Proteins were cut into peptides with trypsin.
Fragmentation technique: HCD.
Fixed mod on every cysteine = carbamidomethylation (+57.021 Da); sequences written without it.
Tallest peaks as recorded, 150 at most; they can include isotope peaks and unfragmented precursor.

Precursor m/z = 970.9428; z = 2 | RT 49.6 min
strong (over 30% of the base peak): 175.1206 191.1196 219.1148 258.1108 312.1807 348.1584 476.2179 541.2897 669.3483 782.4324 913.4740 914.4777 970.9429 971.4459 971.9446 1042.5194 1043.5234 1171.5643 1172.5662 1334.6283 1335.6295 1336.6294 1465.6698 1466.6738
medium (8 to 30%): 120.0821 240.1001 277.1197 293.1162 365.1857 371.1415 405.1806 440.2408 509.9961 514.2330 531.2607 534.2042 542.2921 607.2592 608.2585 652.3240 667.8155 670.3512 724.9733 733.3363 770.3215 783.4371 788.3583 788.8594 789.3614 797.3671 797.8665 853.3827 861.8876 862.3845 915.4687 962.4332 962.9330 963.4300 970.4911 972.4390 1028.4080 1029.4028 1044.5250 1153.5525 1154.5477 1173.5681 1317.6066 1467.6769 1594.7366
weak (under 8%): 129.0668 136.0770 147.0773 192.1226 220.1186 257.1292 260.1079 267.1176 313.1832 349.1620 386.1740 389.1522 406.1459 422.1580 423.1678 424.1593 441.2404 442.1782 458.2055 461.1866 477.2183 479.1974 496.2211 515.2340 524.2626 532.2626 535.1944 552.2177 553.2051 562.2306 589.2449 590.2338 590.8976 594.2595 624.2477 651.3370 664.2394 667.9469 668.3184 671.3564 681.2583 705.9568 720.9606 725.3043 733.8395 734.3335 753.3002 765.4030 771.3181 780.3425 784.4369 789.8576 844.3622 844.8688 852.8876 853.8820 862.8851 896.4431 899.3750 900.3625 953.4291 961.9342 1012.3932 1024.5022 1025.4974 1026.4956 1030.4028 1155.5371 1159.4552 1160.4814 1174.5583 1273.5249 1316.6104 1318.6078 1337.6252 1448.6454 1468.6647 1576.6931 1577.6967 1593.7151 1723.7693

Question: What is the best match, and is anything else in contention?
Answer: AFEQMYEEMLQTQHR
Match confidence: firm
Lower-ranked matches: -

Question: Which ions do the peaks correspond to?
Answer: 1334.6283 is y10; 1171.5643 is y9; 971.4459 is precursor^2 iso1; 1335.6295 is y10 iso1; 541.2897 is y4; 669.3483 is y5; 1042.5194 is y8; 782.4324 is y6; 970.9429 is precursor^2; 913.4740 is y7; 219.1148 is b2; 971.9446 is precursor^2 iso2; 1172.5662 is y9 iso1; 191.1196 is a2; 1465.6698 is y11; 258.1108 is EQ internal; 1043.5234 is y8 iso1; 476.2179 is b4; 175.1206 is y1; 1466.6738 is y11 iso1; 914.4777 is y7 iso1; 312.1807 is y2; 1336.6294 is y10 iso2; 348.1584 is b3; 120.0821 is F immonium; 440.2408 is y3; 240.1001 is EQ-H2O internal; 607.2592 is b5; 783.4371 is y6 iso1; 670.3512 is y5 iso1; 1467.6769 is y11 iso2; 788.8594 is y12-NH3^2; 1173.5681 is y9 iso2; 542.2921 is y4 iso1; 789.3614 is y12-NH3^2 iso1; 972.4390 is precursor^2 iso3; 962.4332 is precursor-NH3^2; 405.1806 is FEQ internal; 962.9330 is precursor-NH3^2 iso1; 862.3845 is y13^2 iso1; 277.1197 is FE internal; 371.1415 is EQM-H2O internal; 1044.5250 is y8 iso2; 788.3583 is y12-H2O^2; 1028.4080 is b8; 853.3827 is y13-NH3^2; 797.3671 is y12^2; 608.2585 is b5 iso1; 1317.6066 is y10-NH3; 770.3215 is b6; 652.3240 is y5-NH3; 1154.5477 is y9-H2O iso1; 797.8665 is y12^2 iso1; 293.1162 is YE internal; 667.8155 is y10^2; 861.8876 is y13^2; 1153.5525 is y9-H2O; 1029.4028 is b8 iso1; 963.4300 is precursor-NH3^2 iso2; 733.3363 is y11^2; 852.8876 is y13-H2O^2; 136.0770 is Y immonium; 651.3370 is y5-H2O; 899.3750 is b7; 313.1832 is y2 iso1; 1318.6078 is y10-NH3 iso1; 862.8851 is y13^2 iso2; 733.8395 is y11^2 iso1; 220.1186 is b2 iso1; 789.8576 is y12-NH3^2 iso2; 260.1079 is QM internal; 389.1522 is EQM internal; 422.1580 is YEE internal; 1316.6104 is y10-H2O; 441.2404 is y3 iso1; 1024.5022 is y8-H2O; 477.2183 is b4 iso1; 1593.7151 is y12; 1159.4552 is b9; 349.1620 is b3 iso1; 961.9342 is precursor-H2O^2; 1448.6454 is y11-NH3; 1576.6931 is y12-NH3; 590.2338 is b5-NH3; 553.2051 is MYEE internal; 589.2449 is b5-H2O; 406.1459 is MYE-H2O internal; 753.3002 is b6-NH3; 192.1226 is a2 iso1; 896.4431 is y7-NH3; 771.3181 is b6 iso1; 1025.4974 is y8-H2O iso1; 1337.6252 is y10 iso3; 784.4369 is y6 iso2; 765.4030 is y6-NH3; 424.1593 is MYE internal; 853.8820 is y13-NH3^2 iso1; 668.3184 is y10^2 iso1; 1577.6967 is y12-NH3 iso1; 524.2626 is y4-NH3; 1026.4956 is y8-H2O iso2; 1030.4028 is b8 iso2; 671.3564 is y5 iso2; 458.2055 is b4-H2O; 552.2177 is EQMY internal

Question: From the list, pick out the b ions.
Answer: b2, b3, b4, b5, b6, b7, b8 and b9.